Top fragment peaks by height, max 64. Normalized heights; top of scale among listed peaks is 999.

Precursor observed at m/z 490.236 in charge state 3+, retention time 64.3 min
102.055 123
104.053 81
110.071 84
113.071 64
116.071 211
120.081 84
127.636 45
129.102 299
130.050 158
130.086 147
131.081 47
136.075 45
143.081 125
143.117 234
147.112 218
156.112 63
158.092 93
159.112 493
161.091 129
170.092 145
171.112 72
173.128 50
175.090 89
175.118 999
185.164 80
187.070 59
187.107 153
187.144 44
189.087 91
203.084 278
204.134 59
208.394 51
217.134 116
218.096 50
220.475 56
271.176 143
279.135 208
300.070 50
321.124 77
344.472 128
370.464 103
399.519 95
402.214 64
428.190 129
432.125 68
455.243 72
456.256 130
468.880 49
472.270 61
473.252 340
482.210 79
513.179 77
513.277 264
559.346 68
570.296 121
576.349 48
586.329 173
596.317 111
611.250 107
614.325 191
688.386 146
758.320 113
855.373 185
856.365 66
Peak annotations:
m/z 147.112: y1
m/z 482.210: y3
m/z 611.250: y4
m/z 758.320: y5
m/z 855.373: y6
m/z 428.190: y6++
m/z 456.256: b4
m/z 513.277: b5
m/z 614.325: b6
m/z 129.102: y1-H2O
m/z 130.086: y1-NH3
m/z 596.317: b6-H2O
m/z 586.329: a6
m/z 102.055: imm E
m/z 120.081: imm F
Likeliest peptide: RAVEGTPFEC(+119.00)LK (confidence 90%)
PTMs: cysteinylation on C10

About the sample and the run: The sample: material: cell-free expression reaction (PURE system); time: 16 h at 37 °C; extract: tryptic digest. Proteolysis: trypsin. Spectra were acquired on Q Exactive.